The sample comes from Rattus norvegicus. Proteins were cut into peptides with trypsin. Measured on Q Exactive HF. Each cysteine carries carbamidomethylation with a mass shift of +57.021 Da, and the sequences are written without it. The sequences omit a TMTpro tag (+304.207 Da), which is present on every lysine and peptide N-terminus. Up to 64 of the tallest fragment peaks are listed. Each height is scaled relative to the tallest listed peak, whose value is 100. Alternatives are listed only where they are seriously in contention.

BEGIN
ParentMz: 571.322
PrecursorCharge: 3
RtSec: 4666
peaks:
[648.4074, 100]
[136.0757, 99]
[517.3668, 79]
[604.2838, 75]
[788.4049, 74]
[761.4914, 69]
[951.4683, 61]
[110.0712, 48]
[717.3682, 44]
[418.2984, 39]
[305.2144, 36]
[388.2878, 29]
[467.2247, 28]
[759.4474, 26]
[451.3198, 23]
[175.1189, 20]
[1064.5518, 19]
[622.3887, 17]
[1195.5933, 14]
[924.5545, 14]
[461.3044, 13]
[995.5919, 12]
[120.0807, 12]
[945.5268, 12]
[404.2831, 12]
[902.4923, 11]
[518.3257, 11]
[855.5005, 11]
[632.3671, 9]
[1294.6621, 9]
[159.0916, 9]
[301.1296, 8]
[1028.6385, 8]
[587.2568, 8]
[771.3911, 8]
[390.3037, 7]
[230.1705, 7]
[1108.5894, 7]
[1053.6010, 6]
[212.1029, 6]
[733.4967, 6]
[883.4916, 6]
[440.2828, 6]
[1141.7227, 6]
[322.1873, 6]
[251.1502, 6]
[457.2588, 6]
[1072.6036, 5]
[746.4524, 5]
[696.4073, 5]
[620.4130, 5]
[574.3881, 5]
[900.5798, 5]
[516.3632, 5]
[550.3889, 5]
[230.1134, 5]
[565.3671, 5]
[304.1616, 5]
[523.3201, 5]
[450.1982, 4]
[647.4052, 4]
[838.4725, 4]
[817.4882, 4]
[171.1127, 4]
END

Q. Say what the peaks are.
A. y1 +R 175.12 | y2 +E 304.16 | y3 +Y 467.22 | y4 +H 604.28 | y5 +L 717.37 | y6 +A 788.40 | y7 +Y 951.47 | y8 +L 1064.55 | y9 +M 1195.59 | y10 +V 1294.66 | b1 +L 418.30 | b2 +V 517.37 | b3 +M 648.41 | b4 +L 761.49 | b5 +Y 924.55 | b6 +A 995.59 | y3-NH3 450.20 | y4-NH3 587.26 | a1 390.30 | a3 620.41 | a4 733.50 | internal-LH 251.15 | internal-HY 301.13 | internal-ALH 322.19 | Imm-H 110.07 | Imm-Y 136.08 | tag ion 305.21

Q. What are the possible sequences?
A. LVMLYALHYER
Estimated probability: 99%

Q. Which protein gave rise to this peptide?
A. Vacuolar protein sorting-associated protein 45 (Vps45, O08700), residues 387 to 397.